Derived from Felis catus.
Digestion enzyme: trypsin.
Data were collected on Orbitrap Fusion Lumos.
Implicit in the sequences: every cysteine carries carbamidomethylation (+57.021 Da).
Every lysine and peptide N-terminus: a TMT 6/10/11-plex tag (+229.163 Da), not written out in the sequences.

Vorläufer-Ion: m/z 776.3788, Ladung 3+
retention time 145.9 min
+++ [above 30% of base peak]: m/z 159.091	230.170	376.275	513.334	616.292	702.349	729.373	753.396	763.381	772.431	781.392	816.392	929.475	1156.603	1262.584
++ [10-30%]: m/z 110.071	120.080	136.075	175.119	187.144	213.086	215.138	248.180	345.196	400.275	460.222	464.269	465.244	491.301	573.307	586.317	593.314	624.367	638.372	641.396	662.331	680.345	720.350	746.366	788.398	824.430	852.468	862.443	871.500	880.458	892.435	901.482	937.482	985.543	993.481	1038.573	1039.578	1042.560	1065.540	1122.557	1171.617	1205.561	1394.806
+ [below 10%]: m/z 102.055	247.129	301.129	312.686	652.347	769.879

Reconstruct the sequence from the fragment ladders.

Precursor m/z = 776.3788, charge = 3+, neutral mass = 2326.115 Da.

y ions read from the C-terminal end; the starting point is water plus a proton (19.018):
y1 175.119: +156.101 = R
y ion 616.292: +441.173 = residues not identified by this step
y ion 729.373: +113.081 = L/I
y ion 892.435: +163.062 = Y
y ion 993.481: +101.046 = T
y ion 1205.561: +212.080 = possibly D + P
y ion 1262.584: +57.023 = G
Difference between MH+ and the last y ion: 1064.54 = residues not identified by this step

The b ladder begins at 1.007 (a proton) and is read from the N-terminus:
b2 464.269: +463.262 = possibly A + Y, or F + S, or H + P, after taking off the terminal +229.16
b3 593.314: +129.045 = E
b4 680.345: +87.031 = S
b5 781.392: +101.047 = T
b6 880.458: +99.066 = V
b7 937.482: +57.024 = G
b8 1065.540: +128.058 = Q
b9 1122.557: +57.017 = G

Putting the steps together: [gap 463.262]ESTVGQG[gap 212.080]TYL[gap 441.173]R. This is not a full sequence. I and L are not distinguished.

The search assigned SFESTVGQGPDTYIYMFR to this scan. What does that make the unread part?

(tmt)-SF weighs 463.263, for the gap of 463.262.
PD weighs 212.080, for the gap of 212.080.
YMF weighs 441.172, for the gap of 441.173.
Total: 2326.114 Da calculated, 2326.115 Da from the precursor.

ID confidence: 0.99
Fragment ions:
ion	m/z
y1	175.119
y4	616.292
y5	729.373
y6	892.435
y7	993.481
y9	1205.561
y10	1262.584
b2	464.269
b3	593.314
b4	680.345
b5	781.392
b6	880.458
b7	937.482
b8	1065.540
b9	1122.557
b4-H2O	662.331
b5-H2O	763.381
b6-H2O	862.443
a4	652.347
a5	753.396
a6	852.468
imm(E)	102.055
imm(F)	120.080
imm(Y)	136.075
tag ion	230.170